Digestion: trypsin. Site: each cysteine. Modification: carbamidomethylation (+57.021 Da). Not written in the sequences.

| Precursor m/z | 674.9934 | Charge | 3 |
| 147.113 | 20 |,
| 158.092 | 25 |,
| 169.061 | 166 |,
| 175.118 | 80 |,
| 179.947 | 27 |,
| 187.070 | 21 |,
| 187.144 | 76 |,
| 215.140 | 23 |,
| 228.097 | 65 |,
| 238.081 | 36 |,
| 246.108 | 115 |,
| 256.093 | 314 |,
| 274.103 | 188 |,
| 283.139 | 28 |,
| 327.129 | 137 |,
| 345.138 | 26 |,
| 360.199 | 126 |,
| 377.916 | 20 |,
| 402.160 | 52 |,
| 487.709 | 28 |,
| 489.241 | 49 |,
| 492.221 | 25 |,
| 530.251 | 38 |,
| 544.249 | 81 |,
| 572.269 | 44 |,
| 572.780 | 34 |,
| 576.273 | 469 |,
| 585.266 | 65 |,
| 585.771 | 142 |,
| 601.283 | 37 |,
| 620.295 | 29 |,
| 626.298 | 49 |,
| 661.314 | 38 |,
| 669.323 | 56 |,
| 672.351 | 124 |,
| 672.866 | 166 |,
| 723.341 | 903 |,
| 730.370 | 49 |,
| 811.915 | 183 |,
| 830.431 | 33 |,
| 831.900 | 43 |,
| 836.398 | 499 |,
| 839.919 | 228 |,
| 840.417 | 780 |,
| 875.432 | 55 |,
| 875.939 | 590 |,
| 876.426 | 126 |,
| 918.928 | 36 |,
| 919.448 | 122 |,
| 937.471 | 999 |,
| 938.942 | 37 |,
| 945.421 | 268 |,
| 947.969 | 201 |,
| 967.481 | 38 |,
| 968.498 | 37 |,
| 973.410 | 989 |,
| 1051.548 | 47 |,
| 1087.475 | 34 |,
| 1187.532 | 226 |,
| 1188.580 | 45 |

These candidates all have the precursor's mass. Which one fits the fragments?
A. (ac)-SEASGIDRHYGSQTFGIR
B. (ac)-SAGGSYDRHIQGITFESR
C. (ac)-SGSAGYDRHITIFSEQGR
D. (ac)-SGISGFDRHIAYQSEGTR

Option C. The b and y ions that match come to 1 for A, 5 for B, 15 for C and 2 for D.

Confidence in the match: almost certain
Peak assignments:
y1 +R	175.118
y3 +QG	360.199
y4 +E	489.241
y5 +S	576.273
y6 +F	723.341
y8 +TI	937.471
y11^2 +RHI	672.351
y14^2 +GYD	839.919
y15^2 +A	875.432
b2 +(ac)-SG	187.070
b3 +S	274.103
b4 +A	345.138
b5 +G	402.160
b9	973.410
b11 +IT	1187.532
y1-NH3	158.092
y8-H2O	919.448
y17-NH3^2	938.942
b2-H2O	169.061
b3-H2O	256.093
b4-H2O	327.129
b11-H2O^2	585.266
a3	246.108
a9	945.421
prec-NH3^3	669.323
int(IT-CO)	187.144
int(IT)	215.140
int(GYDR)	492.221